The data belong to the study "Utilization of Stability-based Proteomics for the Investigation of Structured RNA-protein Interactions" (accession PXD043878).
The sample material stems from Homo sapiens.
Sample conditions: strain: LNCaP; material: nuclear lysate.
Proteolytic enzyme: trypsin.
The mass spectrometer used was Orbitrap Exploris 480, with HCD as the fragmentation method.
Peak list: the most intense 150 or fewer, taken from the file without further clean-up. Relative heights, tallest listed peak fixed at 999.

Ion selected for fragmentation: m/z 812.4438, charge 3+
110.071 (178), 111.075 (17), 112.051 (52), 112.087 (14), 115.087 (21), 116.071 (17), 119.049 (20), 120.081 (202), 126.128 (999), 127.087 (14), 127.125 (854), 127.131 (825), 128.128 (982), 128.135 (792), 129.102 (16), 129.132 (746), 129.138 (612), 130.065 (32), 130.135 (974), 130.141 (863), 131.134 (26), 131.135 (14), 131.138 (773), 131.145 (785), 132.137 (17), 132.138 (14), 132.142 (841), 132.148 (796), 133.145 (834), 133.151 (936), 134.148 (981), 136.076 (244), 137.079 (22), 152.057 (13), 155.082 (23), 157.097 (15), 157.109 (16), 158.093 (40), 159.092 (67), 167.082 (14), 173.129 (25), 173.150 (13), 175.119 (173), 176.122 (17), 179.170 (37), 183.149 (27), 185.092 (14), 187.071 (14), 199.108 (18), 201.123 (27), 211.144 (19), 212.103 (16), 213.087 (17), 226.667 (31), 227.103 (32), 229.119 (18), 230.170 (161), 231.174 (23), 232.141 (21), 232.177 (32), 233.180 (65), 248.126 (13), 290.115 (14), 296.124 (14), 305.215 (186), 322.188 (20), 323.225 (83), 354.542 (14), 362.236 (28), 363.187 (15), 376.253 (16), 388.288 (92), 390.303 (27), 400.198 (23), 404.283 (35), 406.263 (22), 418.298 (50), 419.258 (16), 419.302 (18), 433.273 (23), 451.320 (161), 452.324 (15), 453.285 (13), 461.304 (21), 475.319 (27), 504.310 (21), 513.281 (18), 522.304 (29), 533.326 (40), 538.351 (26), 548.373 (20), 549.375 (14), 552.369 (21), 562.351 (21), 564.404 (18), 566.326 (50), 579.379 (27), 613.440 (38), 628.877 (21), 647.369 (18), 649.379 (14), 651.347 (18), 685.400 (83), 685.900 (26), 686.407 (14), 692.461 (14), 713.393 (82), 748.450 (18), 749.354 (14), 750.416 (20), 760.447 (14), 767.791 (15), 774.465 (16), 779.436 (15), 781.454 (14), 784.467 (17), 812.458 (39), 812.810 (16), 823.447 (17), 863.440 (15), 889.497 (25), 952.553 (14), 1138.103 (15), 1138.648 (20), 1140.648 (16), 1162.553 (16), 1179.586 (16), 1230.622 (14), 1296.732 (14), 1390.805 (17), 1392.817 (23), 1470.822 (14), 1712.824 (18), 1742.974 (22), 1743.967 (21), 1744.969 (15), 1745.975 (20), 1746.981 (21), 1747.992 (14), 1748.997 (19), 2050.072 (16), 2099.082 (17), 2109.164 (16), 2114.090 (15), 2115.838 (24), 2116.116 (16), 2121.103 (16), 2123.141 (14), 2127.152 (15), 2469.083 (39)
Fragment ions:
y1	175.119
y2	322.188
y4	522.304
y5	651.347
y6	750.416
y9	1179.586
b1	406.263
b6++	628.877
y1-H2O	157.109
y1-NH3	158.093
y9-NH3	1162.553
R-NH3 immonium	112.087
F immonium	120.081
W immonium	159.092
intact tag	305.215
tag reporter	126.128
tag reporter	127.125
tag reporter	127.131
tag reporter	128.128
tag reporter	128.135
tag reporter	129.132
tag reporter	129.138
tag reporter	130.135
tag reporter	130.141
tag reporter	131.134
tag reporter	131.135
tag reporter	131.138
tag reporter	131.145
tag reporter	132.137
tag reporter	132.138
tag reporter	132.142
tag reporter	132.148
tag reporter	133.145
tag reporter	133.151
tag reporter	134.148
y1 isotope	176.122
Peptide: [TMTpro]-TK[TMTpro]AAFENWEVEVTFR [0.99]
Modifications: a TMTpro tag on the N-terminus and a TMTpro tag on K2; Chemical formula: C100[13C]14H173N23[15N]4O31; Monoisotopic mass: 2434.3142 Da; Bonds covered: 7 of 14; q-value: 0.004; Protein's organism: Homo sapiens